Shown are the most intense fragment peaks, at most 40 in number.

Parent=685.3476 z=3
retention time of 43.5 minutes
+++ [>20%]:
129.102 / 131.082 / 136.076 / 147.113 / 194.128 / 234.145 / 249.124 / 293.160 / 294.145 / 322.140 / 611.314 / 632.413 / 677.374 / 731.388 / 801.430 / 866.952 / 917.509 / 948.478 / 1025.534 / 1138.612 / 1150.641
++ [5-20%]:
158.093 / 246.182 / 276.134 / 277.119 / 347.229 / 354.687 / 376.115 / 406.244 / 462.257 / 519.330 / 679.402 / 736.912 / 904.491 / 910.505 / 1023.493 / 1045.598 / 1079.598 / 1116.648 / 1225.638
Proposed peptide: (+57.02)-TYMEDLQAKPEFQAVVK
Conf.: 0.60
Neutral mass: 2053.021 Da
What each peak is:
* 129.102 = y1-18
* 131.082 = a1
* 136.076 = Y immonium
* 147.113 = y1
* 246.182 = y2
* 249.124 = int EF-28
* 276.134 = int FQ
* 277.119 = int EF
* 294.145 = a2
* 322.140 = b2
* 376.115 = int MED
* 679.402 = y12^2
* 736.912 = y13^2
* 801.430 = y14^2
* 866.952 = y15^2
* 917.509 = y8
* 948.478 = y16^2
* 1045.598 = y9
* 1116.648 = y10

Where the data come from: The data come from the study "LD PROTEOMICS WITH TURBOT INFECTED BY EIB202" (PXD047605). Sample species: Scophthalmus maximus. Experimental condition: material: liver lipid droplets; time: 48 hours post-injection; treatment: PBS injection (control). Enzymatic digestion was performed using trypsin. Spectra were acquired by HCD fragmentation; the instrument was Q Exactive HF.